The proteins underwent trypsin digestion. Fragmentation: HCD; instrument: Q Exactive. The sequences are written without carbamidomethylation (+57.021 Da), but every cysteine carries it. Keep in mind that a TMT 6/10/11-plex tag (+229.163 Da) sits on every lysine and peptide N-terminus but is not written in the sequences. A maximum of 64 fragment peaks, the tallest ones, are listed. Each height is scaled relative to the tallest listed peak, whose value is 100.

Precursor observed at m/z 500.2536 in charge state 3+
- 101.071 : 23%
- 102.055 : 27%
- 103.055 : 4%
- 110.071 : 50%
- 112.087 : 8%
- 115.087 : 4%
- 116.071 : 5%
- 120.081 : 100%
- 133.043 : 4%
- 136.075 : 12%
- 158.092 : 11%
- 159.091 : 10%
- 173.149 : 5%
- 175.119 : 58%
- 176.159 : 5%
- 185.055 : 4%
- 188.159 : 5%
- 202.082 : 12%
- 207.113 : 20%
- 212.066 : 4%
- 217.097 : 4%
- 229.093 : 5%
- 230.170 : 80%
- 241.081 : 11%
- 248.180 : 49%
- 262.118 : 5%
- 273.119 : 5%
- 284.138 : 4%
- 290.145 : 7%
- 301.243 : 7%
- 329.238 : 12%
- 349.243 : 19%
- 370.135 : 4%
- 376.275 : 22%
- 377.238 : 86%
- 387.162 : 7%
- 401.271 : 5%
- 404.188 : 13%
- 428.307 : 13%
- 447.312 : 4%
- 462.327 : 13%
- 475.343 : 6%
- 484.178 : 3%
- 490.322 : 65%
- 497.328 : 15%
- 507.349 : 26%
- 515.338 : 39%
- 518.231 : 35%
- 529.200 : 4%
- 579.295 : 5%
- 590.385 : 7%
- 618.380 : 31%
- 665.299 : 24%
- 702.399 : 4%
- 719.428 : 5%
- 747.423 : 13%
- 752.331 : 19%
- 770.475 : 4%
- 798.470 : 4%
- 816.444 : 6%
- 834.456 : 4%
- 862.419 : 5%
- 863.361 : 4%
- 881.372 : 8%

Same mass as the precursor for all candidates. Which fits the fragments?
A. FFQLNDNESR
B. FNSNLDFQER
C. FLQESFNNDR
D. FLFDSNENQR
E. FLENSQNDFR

Final answer: C, FLQESFNNDR.

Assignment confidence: almost certain
Assignments: 101.071: imm Q, 102.055: imm E, 112.087: imm R-17, 120.081: imm F, 158.092: y1-17, 175.119: y1, 229.093: int NN, 230.170: tag ion, 262.118: int FN, 273.119: y2-17, 290.145: y2, 349.243: a1, 377.238: b1, 387.162: y3-17, 404.188: y3, 462.327: a2, 490.322: b2, 518.231: y4, 590.385: a3, 618.380: b3, 665.299: y5, 719.428: a4, 747.423: b4, 752.331: y6, 816.444: b5-18, 834.456: b5, 863.361: y7-18, 881.372: y7